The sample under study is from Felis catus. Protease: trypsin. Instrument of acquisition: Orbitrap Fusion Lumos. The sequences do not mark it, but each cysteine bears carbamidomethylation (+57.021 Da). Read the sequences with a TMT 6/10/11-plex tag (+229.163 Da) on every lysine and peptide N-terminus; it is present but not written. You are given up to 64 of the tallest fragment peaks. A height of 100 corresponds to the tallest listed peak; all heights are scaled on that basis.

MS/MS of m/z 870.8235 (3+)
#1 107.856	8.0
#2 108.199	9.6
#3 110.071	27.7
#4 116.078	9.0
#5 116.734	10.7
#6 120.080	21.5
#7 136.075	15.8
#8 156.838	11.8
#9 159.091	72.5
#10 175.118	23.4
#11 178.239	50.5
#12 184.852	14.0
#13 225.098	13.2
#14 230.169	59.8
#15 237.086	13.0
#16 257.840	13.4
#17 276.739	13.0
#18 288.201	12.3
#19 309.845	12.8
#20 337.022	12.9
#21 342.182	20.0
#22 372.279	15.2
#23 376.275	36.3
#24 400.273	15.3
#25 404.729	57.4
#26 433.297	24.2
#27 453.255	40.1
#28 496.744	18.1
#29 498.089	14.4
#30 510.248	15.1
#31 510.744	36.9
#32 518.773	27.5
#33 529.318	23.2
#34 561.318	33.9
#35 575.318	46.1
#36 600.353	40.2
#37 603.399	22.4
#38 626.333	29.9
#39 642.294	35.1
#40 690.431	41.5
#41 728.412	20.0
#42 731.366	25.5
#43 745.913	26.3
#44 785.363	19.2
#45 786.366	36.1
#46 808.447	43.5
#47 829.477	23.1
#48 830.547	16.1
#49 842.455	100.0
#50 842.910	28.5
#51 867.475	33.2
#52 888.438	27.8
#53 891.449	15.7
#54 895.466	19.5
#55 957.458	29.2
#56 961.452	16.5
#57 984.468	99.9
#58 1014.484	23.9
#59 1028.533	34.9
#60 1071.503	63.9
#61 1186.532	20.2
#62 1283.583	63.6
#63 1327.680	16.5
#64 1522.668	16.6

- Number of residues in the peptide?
  The peptide has 21 residues.

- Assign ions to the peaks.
  imm H 110.071
intact tag 230.169
internal PMI 342.182
a2 372.279
y1 376.275
b2 400.273
b6++ 404.729
y2 433.297
b7++ 453.255
b8++ 518.773
b9++ 575.318
y4 603.399
y5 690.431
b12++ 745.913
b6 808.447
b15-H2O++ 895.466

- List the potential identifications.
  AVAHAEPMIILDSETISGIGK, 99%

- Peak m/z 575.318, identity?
  Peak m/z 575.318 -> b9++: the first 9 residues (AVAHAEPMI), charge 2+.

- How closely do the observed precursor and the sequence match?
  m/z calculated: 870.8241. Resulting error: -0.7 ppm.

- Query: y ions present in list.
  y1, y2, y4 and y5.